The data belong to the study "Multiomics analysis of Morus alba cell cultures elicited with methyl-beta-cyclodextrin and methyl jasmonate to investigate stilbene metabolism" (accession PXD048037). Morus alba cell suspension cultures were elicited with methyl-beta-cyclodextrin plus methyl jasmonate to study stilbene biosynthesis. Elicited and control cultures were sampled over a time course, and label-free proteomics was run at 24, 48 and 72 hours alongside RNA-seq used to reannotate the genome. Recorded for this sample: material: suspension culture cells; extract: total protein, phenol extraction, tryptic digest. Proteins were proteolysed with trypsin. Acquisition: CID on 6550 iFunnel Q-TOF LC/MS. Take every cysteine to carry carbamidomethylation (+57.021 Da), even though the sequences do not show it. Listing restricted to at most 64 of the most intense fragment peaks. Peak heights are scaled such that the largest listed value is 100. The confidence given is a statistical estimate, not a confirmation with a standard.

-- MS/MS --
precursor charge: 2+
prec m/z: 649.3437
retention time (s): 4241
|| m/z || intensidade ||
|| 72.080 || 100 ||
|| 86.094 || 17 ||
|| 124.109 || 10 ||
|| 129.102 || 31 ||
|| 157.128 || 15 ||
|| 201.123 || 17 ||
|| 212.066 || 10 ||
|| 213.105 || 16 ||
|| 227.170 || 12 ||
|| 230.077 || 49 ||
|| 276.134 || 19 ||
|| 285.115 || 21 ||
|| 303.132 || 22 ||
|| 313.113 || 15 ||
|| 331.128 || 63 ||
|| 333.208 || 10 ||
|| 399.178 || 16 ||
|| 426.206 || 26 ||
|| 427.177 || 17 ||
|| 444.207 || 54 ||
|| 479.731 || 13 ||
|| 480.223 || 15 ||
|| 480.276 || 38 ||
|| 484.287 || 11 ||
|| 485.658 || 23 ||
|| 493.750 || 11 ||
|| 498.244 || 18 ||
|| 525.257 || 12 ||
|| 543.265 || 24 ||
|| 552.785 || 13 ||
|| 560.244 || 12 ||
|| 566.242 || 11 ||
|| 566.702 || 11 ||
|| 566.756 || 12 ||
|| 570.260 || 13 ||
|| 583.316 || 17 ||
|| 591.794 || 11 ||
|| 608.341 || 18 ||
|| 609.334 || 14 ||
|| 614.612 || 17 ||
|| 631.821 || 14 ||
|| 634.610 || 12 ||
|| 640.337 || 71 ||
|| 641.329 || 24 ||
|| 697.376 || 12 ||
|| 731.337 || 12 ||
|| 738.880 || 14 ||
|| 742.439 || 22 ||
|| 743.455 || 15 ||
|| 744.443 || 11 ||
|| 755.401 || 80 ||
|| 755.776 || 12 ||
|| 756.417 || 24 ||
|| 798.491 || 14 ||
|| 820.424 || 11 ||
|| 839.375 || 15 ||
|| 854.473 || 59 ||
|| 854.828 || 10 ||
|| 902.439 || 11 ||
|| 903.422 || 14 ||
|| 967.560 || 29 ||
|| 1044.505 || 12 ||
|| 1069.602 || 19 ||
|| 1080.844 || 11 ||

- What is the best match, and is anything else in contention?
  DNTLVFQFSVK (0.99)

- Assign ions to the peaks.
    72.08 imm V
  755.40 y6
  640.34 p-H2O++
  331.13 b3
  854.47 y7
  444.21 b4
  230.08 b2
  480.28 y4
  129.10 y1-H2O
  967.56 y8
  426.21 b4-H2O
  303.13 a3
  276.13 internal FQ
  608.34 y5
  86.09 imm L/I
  427.18 b4-NH3
  583.32 y10-NH3++
  313.11 b3-H2O
  525.26 b5-H2O
  484.29 y8++
  333.21 y3
  212.07 b2-H2O

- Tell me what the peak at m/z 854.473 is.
  For m/z 854.473, the assignment is y7: the last 7 residues (VFQFSVK), charge 1+.